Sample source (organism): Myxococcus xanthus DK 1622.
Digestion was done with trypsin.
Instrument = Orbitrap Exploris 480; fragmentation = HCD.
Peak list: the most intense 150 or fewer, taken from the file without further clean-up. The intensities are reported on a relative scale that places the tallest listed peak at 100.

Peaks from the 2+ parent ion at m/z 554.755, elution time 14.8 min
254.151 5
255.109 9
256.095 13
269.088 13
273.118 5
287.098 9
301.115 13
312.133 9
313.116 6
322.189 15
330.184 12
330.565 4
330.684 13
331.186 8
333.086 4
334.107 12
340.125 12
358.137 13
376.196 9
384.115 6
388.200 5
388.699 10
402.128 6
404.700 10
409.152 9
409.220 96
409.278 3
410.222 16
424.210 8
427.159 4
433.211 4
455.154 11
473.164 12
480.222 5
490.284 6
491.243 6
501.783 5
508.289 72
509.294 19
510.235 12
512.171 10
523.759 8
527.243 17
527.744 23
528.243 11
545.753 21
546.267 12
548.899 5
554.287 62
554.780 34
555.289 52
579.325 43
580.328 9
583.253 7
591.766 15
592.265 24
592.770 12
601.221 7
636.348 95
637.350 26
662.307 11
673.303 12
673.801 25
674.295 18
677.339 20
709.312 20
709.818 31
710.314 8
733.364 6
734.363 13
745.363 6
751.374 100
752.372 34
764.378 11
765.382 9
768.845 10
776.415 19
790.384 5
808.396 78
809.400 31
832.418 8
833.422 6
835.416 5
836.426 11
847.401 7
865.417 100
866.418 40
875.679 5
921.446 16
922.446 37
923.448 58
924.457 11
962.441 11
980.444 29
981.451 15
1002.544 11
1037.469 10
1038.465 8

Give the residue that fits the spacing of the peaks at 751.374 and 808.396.
The gap is 57.022, which matches glycine (G), residue mass 57.021.

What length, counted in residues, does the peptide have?
Number of residues: 12.

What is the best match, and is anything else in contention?
AGDGGN[Deamidated]GAVSFR, probability 99%

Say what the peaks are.
y(2) = 322.189; y(3) = 409.220; y(4) = 508.289; y(5) = 579.325; y(6) = 636.348; y(7) = 751.374; y(8) = 808.396; y(8)++ = 404.700; y(9) = 865.417; y(9)++ = 433.211; y(10) = 980.444; y(11) = 1037.469; b(4) = 301.115; b(5) = 358.137; b(6) = 473.164; b(8) = 601.221; y(4)-H2O = 490.284; y(7)-H2O = 733.364; y(8)-H2O = 790.384; y(9)-H2O = 847.401; y(9)-H2O++ = 424.210; y(10)-H2O = 962.441; y(11)-H2O++ = 510.235; b(5)-H2O = 340.125; b(6)-H2O = 455.154; b(7)-H2O = 512.171; a(4) = 273.118; parent-H2O++ = 545.753; int(GDGG) = 287.098; y(3) isotope = 410.222; y(4) isotope = 509.294; y(5) isotope = 580.328; y(6) isotope = 637.350; y(7) isotope = 752.372; y(8) isotope = 809.400; y(9) isotope = 866.418; y(10) isotope = 981.451; y(11) isotope = 1038.465

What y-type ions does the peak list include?
y2, y3, y4, y5, y6, y7, y8, y9, y10 and y11.

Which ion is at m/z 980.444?
Assignment for m/z 980.444: y(10), i.e. the last 10 residues (DGGNGAVSFR), charge 1+.

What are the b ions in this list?
b4, b5, b6 and b8.